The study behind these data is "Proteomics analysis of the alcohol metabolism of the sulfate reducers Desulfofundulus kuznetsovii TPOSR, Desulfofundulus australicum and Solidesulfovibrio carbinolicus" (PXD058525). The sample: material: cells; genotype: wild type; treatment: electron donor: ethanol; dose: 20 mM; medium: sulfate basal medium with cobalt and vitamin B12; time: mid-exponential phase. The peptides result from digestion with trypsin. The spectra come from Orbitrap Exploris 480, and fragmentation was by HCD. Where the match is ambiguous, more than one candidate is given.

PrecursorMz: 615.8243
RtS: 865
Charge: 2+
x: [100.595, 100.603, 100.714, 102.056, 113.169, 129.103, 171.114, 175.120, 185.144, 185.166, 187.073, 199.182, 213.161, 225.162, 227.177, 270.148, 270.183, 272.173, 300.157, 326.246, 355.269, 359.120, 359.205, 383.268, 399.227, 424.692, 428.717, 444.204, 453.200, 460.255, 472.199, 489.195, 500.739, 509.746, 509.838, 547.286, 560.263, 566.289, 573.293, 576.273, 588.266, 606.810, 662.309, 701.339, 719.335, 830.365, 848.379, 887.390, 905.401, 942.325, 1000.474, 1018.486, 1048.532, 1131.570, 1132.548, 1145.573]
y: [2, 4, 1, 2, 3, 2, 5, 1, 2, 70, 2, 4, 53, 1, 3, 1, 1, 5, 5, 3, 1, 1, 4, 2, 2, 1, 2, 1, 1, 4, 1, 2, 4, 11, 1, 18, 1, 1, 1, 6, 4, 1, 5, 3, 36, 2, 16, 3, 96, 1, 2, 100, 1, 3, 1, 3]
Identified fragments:
| m/z | ion |
|---|---|
| 102.056 | immonium E |
| 171.114 | internal LG |
| 175.120 | y1 |
| 185.166 | a2 |
| 187.073 | internal GE |
| 199.182 | internal IL-CO |
| 213.161 | b2 |
| 227.177 | internal IL |
| 272.173 | y2 |
| 300.157 | internal LGE |
| 326.246 | b3 |
| 359.120 | internal GEGD |
| 359.205 | y3 |
| 383.268 | b4 |
| 424.692 | y8++ |
| 453.200 | y9++ |
| 460.255 | y4 |
| 500.739 | y10-H2O++ |
| 509.746 | y10++ |
| 547.286 | y5 |
| 566.289 | y11++ |
| 662.309 | y6 |
| 719.335 | y7 |
| 830.365 | y8-H2O |
| 848.379 | y8 |
| 887.390 | y9-H2O |
| 905.401 | y9 |
| 1000.474 | y10-H2O |
| 1018.486 | y10 |
| 1131.570 | y11 |
Likeliest peptide: VILGEGDSTSPR
Reliability: firm
Lower-ranked matches: none
Bonds covered: 11 of 11; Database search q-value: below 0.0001; Protein: Formate-dependent phosphoribosylglycinamide formyltransferase (purT, A0A4P6HHF1); Residues: 325-336; Stretches of unproven order: none